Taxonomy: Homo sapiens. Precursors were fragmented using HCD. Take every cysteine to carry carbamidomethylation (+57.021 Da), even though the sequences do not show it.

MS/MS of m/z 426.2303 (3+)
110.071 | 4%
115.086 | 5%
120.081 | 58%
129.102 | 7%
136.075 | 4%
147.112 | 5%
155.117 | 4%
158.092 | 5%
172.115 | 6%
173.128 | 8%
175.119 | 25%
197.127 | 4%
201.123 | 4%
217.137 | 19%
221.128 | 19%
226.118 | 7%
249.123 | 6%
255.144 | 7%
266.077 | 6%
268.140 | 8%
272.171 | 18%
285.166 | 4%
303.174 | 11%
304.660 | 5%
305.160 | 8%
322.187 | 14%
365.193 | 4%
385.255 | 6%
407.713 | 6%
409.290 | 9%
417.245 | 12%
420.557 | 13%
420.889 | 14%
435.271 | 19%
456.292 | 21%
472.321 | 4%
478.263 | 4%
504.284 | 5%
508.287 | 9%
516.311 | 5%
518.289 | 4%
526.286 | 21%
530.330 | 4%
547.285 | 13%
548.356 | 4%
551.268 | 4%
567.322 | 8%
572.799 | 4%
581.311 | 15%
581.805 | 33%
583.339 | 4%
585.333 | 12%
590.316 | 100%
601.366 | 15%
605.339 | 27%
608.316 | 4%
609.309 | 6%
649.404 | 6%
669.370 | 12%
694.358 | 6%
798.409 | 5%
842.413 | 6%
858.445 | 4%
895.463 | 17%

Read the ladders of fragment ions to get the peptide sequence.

Since the precursor at m/z 426.2303 has charge 3+, its neutral mass is 1275.669 Da.

y series read C-terminus first; origin at water plus a proton (19.018):
y1 175.119: +156.101 = R
y2 322.187: +147.068 = F
y3 435.271: +113.084 = L/I
y5 669.370: +234.099 = maybe A + Y, or F + S, or H + P; order not shown
y6 798.409: +129.039 = E
y7 895.463: +97.054 = P
Step from the final y ion to the whole peptide (MH+): 381.21 = residues not identified by this step

The b-ion series, read from the N-terminus, with a start of 1.007 (one proton):
b2 226.118: +225.111 = maybe P + Q; order not shown
b(n) 608.316: +382.198 = residues not identified by this step
b(n) 842.413: +234.097 = maybe A + Y, or F + S, or H + P; order not shown
Interval from the last b ion to the full peptide (MH+ less H2O): 416.25 = residues not identified by this step

Across the two ladders, b 226.118 to the complement of y 895.463: 156.10 = R

So far the sequence reads [225.111 Da]RPE[234.097 Da]LFR, with masses in place of the unread parts. L stands for leucine or isoleucine, which have the same mass.

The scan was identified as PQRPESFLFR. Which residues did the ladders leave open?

The gap of 225.111 is PQ, calculated 225.111.
The gap of 234.097 is SF, calculated 234.100.
Calculated mass 1275.672 Da; observed 1275.669 Da.

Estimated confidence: confident, 99%
Explained peaks: 120.081 [imm(F)] | 158.092 [y1-NH3] | 175.119 [y1] | 226.118 [b2] | 285.166 [int QR] | 304.660 [b5 2+] | 305.160 [y2-NH3] | 322.187 [y2] | 365.193 [b3-NH3] | 420.557 [prec-NH3 3+] | 420.889 [prec-NH3 3+ 13C] | 435.271 [y3] | 526.286 [y8 2+] | 581.311 [y9-H2O 2+] | 581.805 [y9-NH3 2+] | 590.316 [y9 2+] | 608.316 [b5] | 669.370 [y5] | 798.409 [y6] | 842.413 [b7] | 895.463 [y7]